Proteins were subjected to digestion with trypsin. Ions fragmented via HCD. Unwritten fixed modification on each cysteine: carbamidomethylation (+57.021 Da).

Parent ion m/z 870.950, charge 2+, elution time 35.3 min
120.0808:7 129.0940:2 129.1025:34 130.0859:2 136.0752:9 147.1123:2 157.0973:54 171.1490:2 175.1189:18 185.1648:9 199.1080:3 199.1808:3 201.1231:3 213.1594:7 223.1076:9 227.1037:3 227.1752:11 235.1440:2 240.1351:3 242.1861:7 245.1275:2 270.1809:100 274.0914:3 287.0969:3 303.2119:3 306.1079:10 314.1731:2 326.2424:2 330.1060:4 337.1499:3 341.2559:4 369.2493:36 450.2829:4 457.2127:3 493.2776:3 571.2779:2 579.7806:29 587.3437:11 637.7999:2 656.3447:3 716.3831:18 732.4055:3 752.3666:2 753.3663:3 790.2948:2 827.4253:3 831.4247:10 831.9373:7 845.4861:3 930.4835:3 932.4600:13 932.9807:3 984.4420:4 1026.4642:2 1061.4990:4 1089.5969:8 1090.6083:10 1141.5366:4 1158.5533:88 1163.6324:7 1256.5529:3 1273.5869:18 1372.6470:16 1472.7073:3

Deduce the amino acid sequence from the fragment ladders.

The precursor has m/z 870.950 and charge 2+, which gives a neutral mass of 1739.885 Da.

y series, read from the C-terminus, starting from water plus a proton (19.018):
y1 175.1189: +156.1011 = R
y2 303.2119: +128.0930 = K
y3 450.2829: +147.0710 = F
y4 587.3437: +137.0608 = H
y5 716.3831: +129.0394 = E
y7 932.4600: +216.0769 = tentatively D + T, or E + S, order unknown
y8 1061.4990: +129.0390 = E
y9 1158.5533: +97.0543 = P
y10 1273.5869: +115.0336 = D
y11 1372.6470: +99.0601 = V
What remains between the final y ion and the whole peptide (MH+)? 368.25 = a stretch of undetermined residues

b ions in order from the N-terminus, measured from a proton (1.007):
b(n) 157.0973: +156.0900 = tentatively R, or G + V, order unknown
b(n) 270.1809: +113.0836 = L/I
b(n) 369.2493: +99.0684 = V

These steps get as far as <gap 156.0900>LVVDPE<gap 216.0769>EHFKR, leaving the gaps open. Each L may be isoleucine.

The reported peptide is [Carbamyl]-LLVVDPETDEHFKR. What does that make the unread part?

The gap of 156.0900 is [Carbamyl]-L, calculated 156.090.
The gap of 216.0769 is TD, calculated 216.075.
The whole peptide comes to 1739.884 Da, against 1739.885 measured.

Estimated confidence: almost certain, 99%
Assignments: 120.0808 imm(F), 129.1025 a1, 157.0973 b1, 175.1189 y1, 185.1648 LV-CO internal, 199.1080 PE-CO internal, 213.1594 LV internal, 227.1037 PE internal, 242.1861 a2, 270.1809 b2, 303.2119 y2, 314.1731 VVD internal, 341.2559 a3, 369.2493 b3, 450.2829 y3, 579.7806 y9²⁺, 587.3437 y4, 716.3831 y5, 932.4600 y7, 1061.4990 y8, 1141.5366 y9-NH3, 1158.5533 y9, 1256.5529 y10-NH3, 1273.5869 y10, 1372.6470 y11